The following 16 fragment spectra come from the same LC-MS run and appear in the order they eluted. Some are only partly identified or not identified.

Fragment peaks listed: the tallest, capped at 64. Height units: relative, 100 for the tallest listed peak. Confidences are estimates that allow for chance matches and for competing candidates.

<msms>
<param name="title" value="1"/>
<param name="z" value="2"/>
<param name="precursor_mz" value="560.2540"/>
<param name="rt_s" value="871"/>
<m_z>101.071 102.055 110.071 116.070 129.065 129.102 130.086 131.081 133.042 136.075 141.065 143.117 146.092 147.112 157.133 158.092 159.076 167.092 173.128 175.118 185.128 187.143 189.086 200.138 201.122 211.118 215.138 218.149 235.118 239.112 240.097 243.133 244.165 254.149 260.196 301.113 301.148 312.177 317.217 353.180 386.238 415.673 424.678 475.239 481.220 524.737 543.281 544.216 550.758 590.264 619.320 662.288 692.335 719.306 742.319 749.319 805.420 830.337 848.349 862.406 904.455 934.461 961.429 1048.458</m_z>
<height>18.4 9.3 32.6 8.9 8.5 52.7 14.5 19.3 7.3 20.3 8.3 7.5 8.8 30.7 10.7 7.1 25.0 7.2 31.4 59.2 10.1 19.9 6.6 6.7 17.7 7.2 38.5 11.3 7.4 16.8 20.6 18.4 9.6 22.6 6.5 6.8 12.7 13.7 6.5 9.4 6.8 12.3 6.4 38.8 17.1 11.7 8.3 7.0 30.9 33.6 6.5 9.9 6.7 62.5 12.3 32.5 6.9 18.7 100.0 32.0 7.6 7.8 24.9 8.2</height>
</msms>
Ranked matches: {"ASLEEDYHR": 0.99}
Precursor mass error: -5.2 ppm
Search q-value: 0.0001
Termini: one end was not made by the enzyme
Peaks accounted for: 102.06 immonium E | 110.07 immonium H | 131.08 a2 | 136.08 immonium Y | 141.07 b2-H2O | 158.09 y1-NH3 | 159.08 b2 | 173.13 internal-SL-CO | 175.12 y1 | 201.12 internal-SL | 215.14 internal-LE-CO | 243.13 internal-LE | 244.17 a3 | 254.15 b3-H2O | 312.18 y2 | 415.67 y6-H2O(2+) | 424.68 y6(2+) | 475.24 y3 | 481.22 y7(2+) | 524.74 y8(2+) | 590.26 y4 | 719.31 y5 | 830.34 y6-H2O | 848.35 y6 | 961.43 y7 | 1048.46 y8

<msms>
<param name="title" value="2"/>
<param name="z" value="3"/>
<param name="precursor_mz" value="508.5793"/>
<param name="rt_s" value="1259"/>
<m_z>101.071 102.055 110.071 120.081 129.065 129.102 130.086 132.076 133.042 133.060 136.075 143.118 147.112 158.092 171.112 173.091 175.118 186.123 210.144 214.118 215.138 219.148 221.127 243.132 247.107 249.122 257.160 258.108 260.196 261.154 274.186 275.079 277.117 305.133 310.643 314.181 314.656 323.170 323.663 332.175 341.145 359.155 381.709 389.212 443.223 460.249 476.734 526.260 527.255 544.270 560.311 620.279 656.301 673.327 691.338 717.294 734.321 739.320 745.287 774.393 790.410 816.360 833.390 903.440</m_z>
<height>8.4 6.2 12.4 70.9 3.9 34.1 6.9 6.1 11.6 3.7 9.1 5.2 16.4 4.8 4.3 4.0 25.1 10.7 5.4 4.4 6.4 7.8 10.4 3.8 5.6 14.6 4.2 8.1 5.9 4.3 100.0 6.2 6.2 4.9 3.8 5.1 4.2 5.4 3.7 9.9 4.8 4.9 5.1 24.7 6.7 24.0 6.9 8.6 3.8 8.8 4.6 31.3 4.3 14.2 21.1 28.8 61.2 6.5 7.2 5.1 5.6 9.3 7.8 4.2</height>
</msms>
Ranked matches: {"GKQETFVNC[Carbamidomethyl]ADVR": 0.99}
Precursor mass error: -2.5 ppm
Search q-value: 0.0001
Termini: one end was not made by the enzyme
Peaks accounted for: 101.07 immonium Q | 102.06 immonium E | 120.08 immonium F | 133.04 immonium C(cam) | 158.09 y1-NH3 | 175.12 y1 | 186.12 b2 | 214.12 internal-VN | 221.13 internal-TF-CO | 249.12 internal-TF | 257.16 y2-NH3 | 258.11 internal-QE | 274.19 y2 | 275.08 internal-NC[Carbamidomethyl] | 310.64 y5(2+) | 314.18 b3 | 359.16 y6-NH3(2+) | 389.21 y3 | 443.22 b4 | 460.25 y4 | 526.26 b5-H2O | 544.27 b5 | 620.28 y5 | 673.33 b6-H2O | 691.34 b6 | 717.29 y6-NH3 | 734.32 y6 | 790.41 b7 | 816.36 y7-NH3 | 833.39 y7

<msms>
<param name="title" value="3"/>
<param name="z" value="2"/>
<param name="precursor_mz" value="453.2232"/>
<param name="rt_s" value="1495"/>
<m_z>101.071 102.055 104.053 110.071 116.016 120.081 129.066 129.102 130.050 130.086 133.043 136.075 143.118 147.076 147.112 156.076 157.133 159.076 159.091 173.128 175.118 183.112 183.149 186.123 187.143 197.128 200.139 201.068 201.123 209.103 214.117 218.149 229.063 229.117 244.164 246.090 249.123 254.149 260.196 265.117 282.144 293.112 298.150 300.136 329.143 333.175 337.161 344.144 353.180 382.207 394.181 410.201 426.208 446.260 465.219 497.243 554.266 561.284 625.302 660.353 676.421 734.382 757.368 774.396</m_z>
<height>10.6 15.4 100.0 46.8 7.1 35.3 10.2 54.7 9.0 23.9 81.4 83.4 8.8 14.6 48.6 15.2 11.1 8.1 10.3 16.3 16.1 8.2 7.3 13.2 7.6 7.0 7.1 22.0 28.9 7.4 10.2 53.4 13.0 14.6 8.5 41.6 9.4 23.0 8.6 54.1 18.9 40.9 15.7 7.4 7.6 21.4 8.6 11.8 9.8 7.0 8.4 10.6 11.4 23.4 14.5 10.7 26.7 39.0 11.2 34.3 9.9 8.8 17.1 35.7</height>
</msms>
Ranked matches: {"MNVDLDAK": 0.99}
Precursor mass error: -0.6 ppm
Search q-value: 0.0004
Termini: one end was not made by the enzyme
Peaks accounted for: 104.05 immonium M | 129.10 y1-H2O | 130.09 y1-NH3 | 147.11 y1 | 200.14 y2-H2O | 201.12 y2-NH3 | 218.15 y2 | 229.06 b2-NH3 | 246.09 b2 | 329.14 internal-NVD | 333.18 y3 | 344.14 internal-DLD | 446.26 y4 | 561.28 y5 | 660.35 y6 | 757.37 y7-NH3 | 774.40 y7

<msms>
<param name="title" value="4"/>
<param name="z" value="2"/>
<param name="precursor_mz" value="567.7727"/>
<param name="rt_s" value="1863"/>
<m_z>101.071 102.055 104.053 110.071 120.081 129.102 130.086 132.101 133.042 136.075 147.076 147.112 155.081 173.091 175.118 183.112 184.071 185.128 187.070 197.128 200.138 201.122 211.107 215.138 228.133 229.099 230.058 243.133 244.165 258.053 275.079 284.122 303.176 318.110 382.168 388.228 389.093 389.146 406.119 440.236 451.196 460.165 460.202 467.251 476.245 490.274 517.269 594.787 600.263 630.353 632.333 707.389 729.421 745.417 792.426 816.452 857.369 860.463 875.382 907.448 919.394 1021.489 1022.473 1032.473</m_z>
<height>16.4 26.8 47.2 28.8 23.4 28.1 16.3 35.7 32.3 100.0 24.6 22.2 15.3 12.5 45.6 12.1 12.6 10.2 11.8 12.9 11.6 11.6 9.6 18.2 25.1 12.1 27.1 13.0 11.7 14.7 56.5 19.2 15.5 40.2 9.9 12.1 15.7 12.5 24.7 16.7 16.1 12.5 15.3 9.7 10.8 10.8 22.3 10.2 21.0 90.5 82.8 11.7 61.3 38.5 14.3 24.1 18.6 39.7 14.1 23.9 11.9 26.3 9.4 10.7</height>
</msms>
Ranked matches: {"C[Carbamidomethyl]NMVLENVR": 0.99}
Precursor mass error: -1.1 ppm
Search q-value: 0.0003
Termini: one end was not made by the enzyme
Peaks accounted for: 102.06 immonium E | 104.05 immonium M | 133.04 a1 | 175.12 y1 | 258.05 b2-NH3 | 275.08 b2 | 388.23 y3 | 389.09 b3-NH3 | 406.12 b3 | 517.27 y4 | 600.26 b5-H2O | 630.35 y5 | 729.42 y6 | 860.46 y7

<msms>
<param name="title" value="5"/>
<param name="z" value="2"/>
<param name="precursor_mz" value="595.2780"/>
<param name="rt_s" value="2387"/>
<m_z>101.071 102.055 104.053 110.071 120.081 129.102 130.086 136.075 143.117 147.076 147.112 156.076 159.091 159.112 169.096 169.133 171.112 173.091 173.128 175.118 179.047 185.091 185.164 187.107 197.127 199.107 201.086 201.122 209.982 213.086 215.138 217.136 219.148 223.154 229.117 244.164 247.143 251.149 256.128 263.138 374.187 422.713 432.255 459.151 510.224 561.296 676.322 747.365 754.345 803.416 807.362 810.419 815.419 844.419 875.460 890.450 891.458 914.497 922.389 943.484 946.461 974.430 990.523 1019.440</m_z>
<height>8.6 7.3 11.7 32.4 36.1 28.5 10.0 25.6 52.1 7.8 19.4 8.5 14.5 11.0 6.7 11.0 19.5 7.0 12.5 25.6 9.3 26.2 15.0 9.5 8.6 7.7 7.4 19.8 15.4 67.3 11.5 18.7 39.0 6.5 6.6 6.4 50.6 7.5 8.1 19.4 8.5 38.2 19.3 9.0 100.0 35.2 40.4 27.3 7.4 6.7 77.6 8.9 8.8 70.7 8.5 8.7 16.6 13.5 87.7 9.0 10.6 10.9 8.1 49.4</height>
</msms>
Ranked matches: {"GLPDMDESGLR": 0.99}
Precursor mass error: -2.6 ppm
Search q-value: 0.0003
Termini: one end was not made by the enzyme
Peaks accounted for: 102.06 immonium E | 104.05 immonium M | 143.12 a2 | 171.11 b2 | 175.12 y1 | 432.26 y4 | 459.15 internal-PDMD | 510.22 y9(2+) | 561.30 y5 | 676.32 y6 | 807.36 y7 | 922.39 y8 | 1019.44 y9

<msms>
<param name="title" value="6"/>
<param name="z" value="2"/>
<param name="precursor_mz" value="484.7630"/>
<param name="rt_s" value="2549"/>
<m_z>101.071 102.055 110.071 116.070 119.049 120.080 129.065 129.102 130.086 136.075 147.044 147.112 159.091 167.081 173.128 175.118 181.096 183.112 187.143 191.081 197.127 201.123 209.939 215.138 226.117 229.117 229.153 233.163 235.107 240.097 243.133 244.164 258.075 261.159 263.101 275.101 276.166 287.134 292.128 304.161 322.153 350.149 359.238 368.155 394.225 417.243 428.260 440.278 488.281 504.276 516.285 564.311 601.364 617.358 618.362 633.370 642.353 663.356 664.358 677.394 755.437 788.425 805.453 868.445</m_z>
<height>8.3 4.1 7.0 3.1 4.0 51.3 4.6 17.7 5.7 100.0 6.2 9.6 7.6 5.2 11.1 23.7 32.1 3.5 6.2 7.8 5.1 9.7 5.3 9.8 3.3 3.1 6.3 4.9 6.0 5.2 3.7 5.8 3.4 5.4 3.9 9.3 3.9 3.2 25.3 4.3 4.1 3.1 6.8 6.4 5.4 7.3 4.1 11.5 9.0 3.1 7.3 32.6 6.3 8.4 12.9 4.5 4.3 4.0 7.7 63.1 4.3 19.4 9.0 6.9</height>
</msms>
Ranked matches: {"YQIFLER": 0.99}
Precursor mass error: -1.3 ppm
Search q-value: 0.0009
Termini: one end was not made by the enzyme
Peaks accounted for: 101.07 immonium Q | 102.06 immonium E | 120.08 immonium F | 136.08 immonium Y | 175.12 y1 | 215.14 internal-LE-CO | 233.16 internal-IF-CO | 243.13 internal-LE | 261.16 internal-IF | 275.10 b2-NH3 | 287.13 y2-NH3 | 292.13 b2 | 304.16 y2 | 394.23 y6-H2O(2+) | 417.24 y3 | 564.31 y4 | 677.39 y5 | 788.43 y6-NH3 | 805.45 y6

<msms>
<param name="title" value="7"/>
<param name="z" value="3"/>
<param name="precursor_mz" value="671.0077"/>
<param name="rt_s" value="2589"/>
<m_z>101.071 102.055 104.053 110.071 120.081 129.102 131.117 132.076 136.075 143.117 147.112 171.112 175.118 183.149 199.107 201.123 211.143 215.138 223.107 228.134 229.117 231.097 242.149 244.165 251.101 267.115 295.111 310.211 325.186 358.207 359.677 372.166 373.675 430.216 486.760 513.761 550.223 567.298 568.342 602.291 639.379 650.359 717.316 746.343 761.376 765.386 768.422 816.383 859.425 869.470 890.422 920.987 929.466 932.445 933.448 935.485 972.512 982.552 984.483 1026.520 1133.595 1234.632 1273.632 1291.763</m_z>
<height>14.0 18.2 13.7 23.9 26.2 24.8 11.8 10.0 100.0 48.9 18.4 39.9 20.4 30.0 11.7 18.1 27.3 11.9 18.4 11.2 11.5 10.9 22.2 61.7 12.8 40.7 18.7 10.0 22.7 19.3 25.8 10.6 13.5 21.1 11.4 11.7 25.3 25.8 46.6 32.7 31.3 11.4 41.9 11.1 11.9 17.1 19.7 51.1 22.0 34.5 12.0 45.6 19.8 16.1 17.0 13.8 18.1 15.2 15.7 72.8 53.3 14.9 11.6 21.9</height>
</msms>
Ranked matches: {"LQAYHAQTAPLVDYYTR selected as M+1": 0.90}
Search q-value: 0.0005
Peaks accounted for: 101.07 immonium Q | 110.07 immonium H | 136.08 immonium Y | 175.12 y1 | 242.15 b2 | 310.21 internal-PLV | 372.17 internal-AYH | 513.76 y8(2+) | 602.29 y4 | 717.32 y5 | 816.38 y6 | 929.47 y7 | 984.48 b9 | 1026.52 y8

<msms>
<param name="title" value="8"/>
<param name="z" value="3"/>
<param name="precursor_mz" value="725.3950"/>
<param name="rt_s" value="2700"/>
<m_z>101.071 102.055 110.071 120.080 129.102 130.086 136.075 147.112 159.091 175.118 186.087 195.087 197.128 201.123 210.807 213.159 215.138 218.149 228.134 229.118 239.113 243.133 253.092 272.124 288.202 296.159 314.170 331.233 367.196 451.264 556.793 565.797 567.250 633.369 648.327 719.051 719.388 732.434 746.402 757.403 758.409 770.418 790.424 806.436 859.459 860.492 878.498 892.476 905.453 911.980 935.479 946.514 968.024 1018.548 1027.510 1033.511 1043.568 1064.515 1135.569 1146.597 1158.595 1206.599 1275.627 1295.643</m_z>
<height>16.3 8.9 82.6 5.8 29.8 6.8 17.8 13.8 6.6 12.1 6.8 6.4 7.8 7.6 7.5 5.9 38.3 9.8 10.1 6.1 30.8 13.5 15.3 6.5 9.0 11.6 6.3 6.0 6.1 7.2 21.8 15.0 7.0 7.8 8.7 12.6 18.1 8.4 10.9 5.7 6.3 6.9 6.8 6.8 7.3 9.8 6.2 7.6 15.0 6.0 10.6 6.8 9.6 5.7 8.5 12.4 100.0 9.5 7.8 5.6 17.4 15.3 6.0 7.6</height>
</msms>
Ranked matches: {"KPLQEKEIAAEEEQAFLAK selected as M+2": 0.90}
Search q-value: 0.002
Peaks accounted for: 101.07 immonium Q | 102.06 immonium E | 120.08 immonium F | 129.10 y1-H2O | 130.09 y1-NH3 | 147.11 y1 | 201.12 y2-NH3 | 218.15 y2 | 331.23 y3 | 719.05 precursor-NH3(3+) | 719.39 precursor-NH3(3+) 13C | 806.44 y7 | 935.48 y8 | 1064.52 y9 | 1135.57 y10 | 1206.60 y11

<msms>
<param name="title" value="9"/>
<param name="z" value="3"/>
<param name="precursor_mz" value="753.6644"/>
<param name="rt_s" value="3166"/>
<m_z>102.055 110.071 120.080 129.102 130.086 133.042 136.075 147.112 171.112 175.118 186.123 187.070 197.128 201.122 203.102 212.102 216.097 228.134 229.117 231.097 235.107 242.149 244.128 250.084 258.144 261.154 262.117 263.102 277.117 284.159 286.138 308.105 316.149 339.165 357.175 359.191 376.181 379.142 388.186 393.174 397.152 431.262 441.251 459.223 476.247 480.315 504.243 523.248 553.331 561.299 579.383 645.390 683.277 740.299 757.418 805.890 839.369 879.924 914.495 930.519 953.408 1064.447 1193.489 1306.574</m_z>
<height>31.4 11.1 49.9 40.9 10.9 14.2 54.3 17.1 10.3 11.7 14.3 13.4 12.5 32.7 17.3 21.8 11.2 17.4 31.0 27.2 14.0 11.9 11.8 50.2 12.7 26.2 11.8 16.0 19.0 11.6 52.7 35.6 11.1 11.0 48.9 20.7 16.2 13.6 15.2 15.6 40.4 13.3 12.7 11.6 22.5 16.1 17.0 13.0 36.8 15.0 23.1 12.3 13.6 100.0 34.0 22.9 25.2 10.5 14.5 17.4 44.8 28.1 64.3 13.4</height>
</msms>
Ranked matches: {"KDFGLDDSGEEINVGC[Carbamidomethyl]FDNK": 0.99}
Precursor mass error: -3.7 ppm
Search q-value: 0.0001
Termini: one end was not made by the enzyme
Peaks accounted for: 102.06 immonium E | 120.08 immonium F | 129.10 y1-H2O | 130.09 y1-NH3 | 133.04 immonium C(cam) | 147.11 y1 | 216.10 b4-NH3(2+) | 244.13 b2 | 261.15 y2 | 286.14 internal-GLD | 339.17 internal-EIN-H2O | 357.18 internal-EIN | 376.18 y3 | 523.25 y4 | 561.30 b5 | 683.28 y5 | 740.30 y6 | 839.37 y7 | 953.41 y8 | 1064.45 b10 | 1193.49 b11 | 1306.57 b12

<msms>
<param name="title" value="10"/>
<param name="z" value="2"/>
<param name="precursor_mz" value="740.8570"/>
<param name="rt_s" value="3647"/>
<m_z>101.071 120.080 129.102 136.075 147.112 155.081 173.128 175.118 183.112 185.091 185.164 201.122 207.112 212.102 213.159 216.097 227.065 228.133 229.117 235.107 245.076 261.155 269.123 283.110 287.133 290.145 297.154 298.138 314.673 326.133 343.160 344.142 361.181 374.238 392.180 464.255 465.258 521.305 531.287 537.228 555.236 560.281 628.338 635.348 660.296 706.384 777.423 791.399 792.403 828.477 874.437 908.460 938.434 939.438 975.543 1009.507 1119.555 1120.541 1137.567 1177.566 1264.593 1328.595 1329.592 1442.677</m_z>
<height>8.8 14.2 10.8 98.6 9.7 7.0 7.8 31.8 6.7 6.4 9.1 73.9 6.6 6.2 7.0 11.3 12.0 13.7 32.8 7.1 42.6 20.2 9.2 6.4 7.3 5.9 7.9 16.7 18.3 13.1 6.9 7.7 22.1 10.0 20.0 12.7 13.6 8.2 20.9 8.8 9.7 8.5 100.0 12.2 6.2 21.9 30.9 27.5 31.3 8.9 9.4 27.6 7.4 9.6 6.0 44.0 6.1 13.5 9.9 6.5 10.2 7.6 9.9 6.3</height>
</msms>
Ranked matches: {"EDVQTMAANFLNK": 0.99}
Precursor mass error: -2.2 ppm
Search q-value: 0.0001
Termini: one end was not made by the enzyme
Peaks accounted for: 101.07 immonium Q | 120.08 immonium F | 129.10 y1-H2O | 147.11 y1 | 227.07 b2-H2O | 245.08 b2 | 261.16 y2 | 326.13 b3-H2O | 343.16 internal-DVQ | 344.14 b3 | 374.24 y3 | 521.31 y4 | 555.24 b5-H2O | 560.28 y10-H2O(2+) | 635.35 y5 | 706.38 y6 | 777.42 y7 | 908.46 y8 | 1009.51 y9 | 1119.56 y10-H2O | 1120.54 y10-NH3 | 1137.57 y10

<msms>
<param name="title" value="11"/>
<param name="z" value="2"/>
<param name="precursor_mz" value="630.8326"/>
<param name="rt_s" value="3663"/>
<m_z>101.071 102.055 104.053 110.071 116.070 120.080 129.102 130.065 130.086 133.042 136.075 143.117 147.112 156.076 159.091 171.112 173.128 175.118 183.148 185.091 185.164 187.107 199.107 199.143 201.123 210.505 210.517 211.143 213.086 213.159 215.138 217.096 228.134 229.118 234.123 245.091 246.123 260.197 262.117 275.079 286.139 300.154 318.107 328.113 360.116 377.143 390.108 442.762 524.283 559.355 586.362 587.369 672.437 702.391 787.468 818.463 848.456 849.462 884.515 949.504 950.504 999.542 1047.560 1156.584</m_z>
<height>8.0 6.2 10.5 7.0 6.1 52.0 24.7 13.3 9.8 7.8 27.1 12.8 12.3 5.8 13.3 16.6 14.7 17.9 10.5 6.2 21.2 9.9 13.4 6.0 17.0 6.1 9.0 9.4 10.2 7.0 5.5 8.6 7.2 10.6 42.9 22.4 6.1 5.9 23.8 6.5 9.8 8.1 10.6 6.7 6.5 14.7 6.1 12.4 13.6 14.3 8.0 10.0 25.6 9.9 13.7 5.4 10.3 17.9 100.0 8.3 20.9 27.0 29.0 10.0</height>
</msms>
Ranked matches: {"NFDPDLTAVLR": 0.99}
Precursor mass error: -0.3 ppm
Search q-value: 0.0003
Termini: one end was not made by the enzyme
Peaks accounted for: 120.08 immonium F | 143.12 internal-AV-CO | 171.11 internal-AV | 175.12 y1 | 185.09 internal-DP-CO | 185.16 internal-VL-CO | 201.12 internal-DL-CO | 213.09 internal-DP | 213.16 internal-VL | 215.14 internal-LT | 229.12 internal-DL | 234.12 a2 | 245.09 b2-NH3 | 262.12 b2 | 328.11 internal-DPD | 360.12 b3-NH3 | 377.14 b3 | 442.76 y8(2+) | 559.36 y5 | 672.44 y6 | 787.47 y7 | 884.52 y8 | 999.54 y9

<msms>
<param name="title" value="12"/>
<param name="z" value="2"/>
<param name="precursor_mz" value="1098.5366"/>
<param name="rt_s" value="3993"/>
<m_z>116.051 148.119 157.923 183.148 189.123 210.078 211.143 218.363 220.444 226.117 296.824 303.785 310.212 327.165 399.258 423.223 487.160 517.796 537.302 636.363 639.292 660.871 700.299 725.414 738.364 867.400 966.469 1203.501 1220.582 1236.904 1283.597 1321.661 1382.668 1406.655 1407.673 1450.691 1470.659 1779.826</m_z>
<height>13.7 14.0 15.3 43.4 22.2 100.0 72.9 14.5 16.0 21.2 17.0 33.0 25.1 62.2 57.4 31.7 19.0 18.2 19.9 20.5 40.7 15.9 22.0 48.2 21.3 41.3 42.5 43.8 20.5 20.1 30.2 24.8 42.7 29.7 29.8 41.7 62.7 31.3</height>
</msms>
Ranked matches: {"VGSATTDIEQNIVEVSEFEK selected as M+1": 0.90}
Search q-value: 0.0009
Peaks accounted for: 226.12 b3-H2O | 423.22 y3 | 639.29 y5 | 738.36 y6 | 867.40 y7 | 966.47 y8 | 1321.66 y11 | 1450.69 y12

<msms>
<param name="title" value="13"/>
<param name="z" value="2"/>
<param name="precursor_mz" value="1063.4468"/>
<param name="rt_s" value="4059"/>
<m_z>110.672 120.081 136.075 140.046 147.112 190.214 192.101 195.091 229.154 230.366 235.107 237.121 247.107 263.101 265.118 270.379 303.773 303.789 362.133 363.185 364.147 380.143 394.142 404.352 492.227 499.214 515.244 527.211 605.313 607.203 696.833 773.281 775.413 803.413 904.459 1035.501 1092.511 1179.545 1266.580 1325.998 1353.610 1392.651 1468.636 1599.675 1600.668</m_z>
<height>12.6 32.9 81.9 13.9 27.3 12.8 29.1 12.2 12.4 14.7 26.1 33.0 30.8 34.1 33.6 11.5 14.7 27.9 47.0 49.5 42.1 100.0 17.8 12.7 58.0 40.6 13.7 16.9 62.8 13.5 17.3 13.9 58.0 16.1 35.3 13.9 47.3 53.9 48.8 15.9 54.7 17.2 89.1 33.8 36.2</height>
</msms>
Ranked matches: {"YTDFMDSSSGMEGLLESEK": 0.99}
Precursor mass error: -3.6 ppm
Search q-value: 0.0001
Termini: one end was not made by the enzyme
Peaks accounted for: 120.08 immonium F | 136.08 immonium Y | 147.11 y1 | 235.11 internal-DF-CO | 237.12 a2 | 247.11 b2-H2O | 263.10 internal-DF | 265.12 b2 | 362.13 b3-H2O | 363.19 y3 | 364.15 internal-TDF | 380.14 b3 | 394.14 internal-DFM | 492.23 y4 | 499.21 a4 | 527.21 b4 | 605.31 y5 | 773.28 b6 | 775.41 y7 | 904.46 y8 | 1035.50 y9 | 1092.51 y10 | 1179.55 y11 | 1266.58 y12 | 1353.61 y13 | 1468.64 y14 | 1599.68 y15 | 1600.67 y15 13C

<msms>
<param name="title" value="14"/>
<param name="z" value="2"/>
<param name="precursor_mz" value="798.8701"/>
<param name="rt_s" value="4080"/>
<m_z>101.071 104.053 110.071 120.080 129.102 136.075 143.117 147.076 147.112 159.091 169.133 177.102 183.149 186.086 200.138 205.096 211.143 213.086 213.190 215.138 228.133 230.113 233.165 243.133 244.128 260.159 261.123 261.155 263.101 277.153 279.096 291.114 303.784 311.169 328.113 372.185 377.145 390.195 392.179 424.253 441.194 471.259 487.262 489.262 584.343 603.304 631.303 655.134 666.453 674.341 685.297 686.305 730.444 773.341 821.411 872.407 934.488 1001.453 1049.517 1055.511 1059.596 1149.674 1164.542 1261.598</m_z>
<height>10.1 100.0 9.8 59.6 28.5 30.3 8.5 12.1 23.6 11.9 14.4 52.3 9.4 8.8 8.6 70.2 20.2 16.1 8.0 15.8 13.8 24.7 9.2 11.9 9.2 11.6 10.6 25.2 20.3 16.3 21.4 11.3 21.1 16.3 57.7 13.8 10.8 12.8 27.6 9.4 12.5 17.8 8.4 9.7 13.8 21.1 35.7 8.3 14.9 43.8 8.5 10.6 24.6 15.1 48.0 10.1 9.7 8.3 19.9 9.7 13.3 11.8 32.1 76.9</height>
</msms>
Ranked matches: {"GFMPDDLFANVENK": 0.99}
Precursor mass error: -2.1 ppm
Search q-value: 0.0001
Termini: one end was not made by the enzyme
Peaks accounted for: 104.05 immonium M | 120.08 immonium F | 129.10 y1-H2O | 147.11 y1 | 177.10 a2 | 186.09 internal-AN | 205.10 b2 | 213.09 internal-PD | 244.13 y2-NH3 | 261.16 y2 | 328.11 internal-PDD | 372.19 y3-H2O | 390.20 y3 | 441.19 internal-PDDL | 471.26 y4-H2O | 489.26 y4 | 603.30 y5 | 631.30 y11(2+) | 674.34 y6 | 821.41 y7 | 934.49 y8 | 1049.52 y9 | 1164.54 y10 | 1261.60 y11

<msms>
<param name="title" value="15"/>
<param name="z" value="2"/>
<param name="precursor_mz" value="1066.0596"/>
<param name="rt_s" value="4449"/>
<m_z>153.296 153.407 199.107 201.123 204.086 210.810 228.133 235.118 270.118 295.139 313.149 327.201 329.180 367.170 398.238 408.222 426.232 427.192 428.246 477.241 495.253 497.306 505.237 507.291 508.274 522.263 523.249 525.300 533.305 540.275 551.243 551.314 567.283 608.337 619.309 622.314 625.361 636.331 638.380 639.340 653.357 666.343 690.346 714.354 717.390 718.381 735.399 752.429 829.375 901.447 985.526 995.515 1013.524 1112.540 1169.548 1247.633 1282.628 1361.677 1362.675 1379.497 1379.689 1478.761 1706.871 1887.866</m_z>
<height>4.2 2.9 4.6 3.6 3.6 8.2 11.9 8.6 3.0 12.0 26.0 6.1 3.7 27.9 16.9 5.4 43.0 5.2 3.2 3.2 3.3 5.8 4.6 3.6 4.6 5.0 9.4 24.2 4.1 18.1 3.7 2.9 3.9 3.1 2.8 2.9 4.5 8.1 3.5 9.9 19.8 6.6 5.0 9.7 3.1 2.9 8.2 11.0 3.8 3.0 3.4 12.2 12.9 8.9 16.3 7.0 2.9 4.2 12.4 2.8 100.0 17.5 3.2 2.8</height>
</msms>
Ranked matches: {"INPTNIVPIGPSVDFSLPHN": 0.99}
Precursor mass error: -3.0 ppm
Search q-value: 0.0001
Termini: one end was not made by the enzyme
Peaks accounted for: 199.11 internal-PT | 201.12 internal-SL | 228.13 b2 | 235.12 internal-PH | 270.12 y2 | 295.14 internal-NPT-H2O | 313.15 internal-NPT | 327.20 internal-NIV | 329.18 internal-TNI | 367.17 y3 | 398.24 a4 | 408.22 b4-H2O | 426.23 b4 | 427.19 internal-NPTN | 428.25 internal-TNIV | 522.26 b5-H2O | 523.25 b5-NH3 | 525.30 internal-PTNIV | 540.28 b5 | 551.31 internal-PIGPSV | 567.28 y5 | 625.36 a6 | 636.33 b6-NH3 | 653.36 b6 | 690.35 y13(2+) | 714.35 y6 | 735.40 b7-NH3 | 752.43 b7 | 829.38 y7 | 1112.54 y10 | 1169.55 y11 | 1282.63 y12 | 1361.68 y13-H2O | 1362.68 y13-NH3 | 1379.69 y13 | 1478.76 y14

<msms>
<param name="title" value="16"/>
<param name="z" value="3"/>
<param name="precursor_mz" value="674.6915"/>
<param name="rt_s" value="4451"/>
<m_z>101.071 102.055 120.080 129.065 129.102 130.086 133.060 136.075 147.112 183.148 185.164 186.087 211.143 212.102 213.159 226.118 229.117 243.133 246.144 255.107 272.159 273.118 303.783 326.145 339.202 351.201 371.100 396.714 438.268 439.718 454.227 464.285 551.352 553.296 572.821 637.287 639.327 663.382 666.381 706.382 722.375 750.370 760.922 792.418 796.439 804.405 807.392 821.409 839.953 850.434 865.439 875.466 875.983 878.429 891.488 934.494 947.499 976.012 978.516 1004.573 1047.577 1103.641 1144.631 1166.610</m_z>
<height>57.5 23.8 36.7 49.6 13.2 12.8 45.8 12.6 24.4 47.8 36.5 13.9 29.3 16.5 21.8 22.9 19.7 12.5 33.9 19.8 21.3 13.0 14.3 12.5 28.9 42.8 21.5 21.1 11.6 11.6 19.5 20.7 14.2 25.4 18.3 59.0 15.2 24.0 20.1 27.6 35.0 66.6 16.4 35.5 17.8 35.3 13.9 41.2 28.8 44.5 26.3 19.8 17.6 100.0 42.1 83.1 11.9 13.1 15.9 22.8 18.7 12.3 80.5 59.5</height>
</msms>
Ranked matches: not identified

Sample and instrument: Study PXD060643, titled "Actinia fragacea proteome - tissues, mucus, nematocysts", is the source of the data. Origin (species): Actinia fragacea. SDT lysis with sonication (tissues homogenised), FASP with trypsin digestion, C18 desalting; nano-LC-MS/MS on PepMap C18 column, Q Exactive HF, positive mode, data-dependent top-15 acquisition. Conditions of this sample: extract: SDT buffer protein extract, trypsin digest. The protease here was trypsin. Instrument used: Q Exactive HF. Fragmentation used: HCD.